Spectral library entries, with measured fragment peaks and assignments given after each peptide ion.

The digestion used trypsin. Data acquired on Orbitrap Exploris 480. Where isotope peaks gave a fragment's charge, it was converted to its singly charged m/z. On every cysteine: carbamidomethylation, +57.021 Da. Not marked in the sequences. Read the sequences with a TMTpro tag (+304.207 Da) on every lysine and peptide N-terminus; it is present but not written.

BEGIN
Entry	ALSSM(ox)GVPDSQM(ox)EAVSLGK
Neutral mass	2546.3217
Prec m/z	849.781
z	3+
	110.07 8
	138.05 5
	155.12 3
	159.09 4
	165.42 3
	166.05 22
	166.66 2
	201.95 3
	213.09 3 <int(PD)>
	227.08 39
	230.17 9
	240.93 3
	271.72 2
	272.29 3
	277.08 8 <int(M(ox)E)>
	279.14 5
	299.14 4
	305.01 3
	305.21 7 <intact tag>
	314.15 2
	348.12 8 <int(M(ox)EA)>
	348.51 2
	376.25 6 <b1>
	388.29 4
	390.03 3
	394.70 3
	410.17 6
	428.18 8 <int(PDSQ)>
	451.32 32 <y1>
	489.33 8 <b2>
	508.34 73 <y2>
	534.35 3
	550.39 6
	557.14 3
	576.37 15 <b3>
	587.85 3
	617.89 5
	621.42 19 <y3>
	645.39 5 <b4-H2O>
	649.46 3
	663.40 5 <b4>
	704.25 16 <int(PDSQM(ox)E)>
	708.46 60 <y4>
	716.50 5
	728.42 3
	739.49 3
	775.29 5
	802.58 3
	803.46 15 <b6-CH4SO>
	807.52 24 <y5>
	856.35 3
	867.45 35 <b6>
	874.53 9
	878.56 7 <y6>
	902.52 28 <b7-CH4SO>
	938.53 23 <a7>
	966.52 100 <b7>
	1007.60 3 <y7>
	1039.69 10
	1127.07 3
	1210.16 3
	1311.68 3
	1513.54 3
	2049.32 4
END
How sure: 99%